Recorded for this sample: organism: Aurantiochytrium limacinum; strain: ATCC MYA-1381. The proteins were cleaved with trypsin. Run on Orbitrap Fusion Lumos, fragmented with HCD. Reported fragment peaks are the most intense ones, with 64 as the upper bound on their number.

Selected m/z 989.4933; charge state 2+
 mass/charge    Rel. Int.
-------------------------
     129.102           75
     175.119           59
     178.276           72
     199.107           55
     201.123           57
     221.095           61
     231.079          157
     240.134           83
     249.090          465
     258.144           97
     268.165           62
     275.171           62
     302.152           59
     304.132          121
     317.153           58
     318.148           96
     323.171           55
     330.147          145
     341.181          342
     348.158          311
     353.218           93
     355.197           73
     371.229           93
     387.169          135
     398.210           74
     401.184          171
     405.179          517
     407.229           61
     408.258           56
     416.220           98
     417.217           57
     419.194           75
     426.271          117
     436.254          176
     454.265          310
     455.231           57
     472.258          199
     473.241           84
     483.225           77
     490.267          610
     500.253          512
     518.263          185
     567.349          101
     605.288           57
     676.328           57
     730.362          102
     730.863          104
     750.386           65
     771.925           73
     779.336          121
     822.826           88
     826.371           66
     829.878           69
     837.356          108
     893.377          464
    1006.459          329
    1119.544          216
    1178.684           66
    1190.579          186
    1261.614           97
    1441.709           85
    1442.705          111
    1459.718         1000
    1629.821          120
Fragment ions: y3 = 275.171, y6 = 605.288, y7 = 676.328, y8 = 779.336, y9 = 893.377, y10 = 1006.459, y11 = 1119.544, y12 = 1190.579, y13 = 1261.614, y15 = 1459.718, y15 2+ = 730.362, y17 = 1629.821, b2 = 249.090, b3 = 348.158, b4 = 405.179, b5 = 518.263, y1-H2O = 129.102, y2-NH3 = 201.123, y3-NH3 = 258.144, y15-H2O = 1441.709, b2-H2O = 231.079, b3-H2O = 330.147, b4-CH4SO = 341.181, b4-H2O = 387.169, b5-CH4SO = 454.265, b5-H2O = 500.253, a2 = 221.095, a5 = 490.267, PT internal = 199.107, GLP internal = 268.165, TVGL internal = 371.229, PTAALL internal = 567.349, y15 2+ isotope = 730.863, y15-H2O isotope = 1442.705
Top candidate: M[Oxidation]TVGLPTAALLNCADNTGAK selected as M+1 (confidence 0.99)
Formula: C82H141N23O29S2 | Intensity explained: 74% | Cleavages seen: 13 of 19 | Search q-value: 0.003 | Observed mass: 1976.972 Da (M+1 peak) | Residues whose order the peaks leave open: M1-T2, P6-T7, D15-T17, G18-K20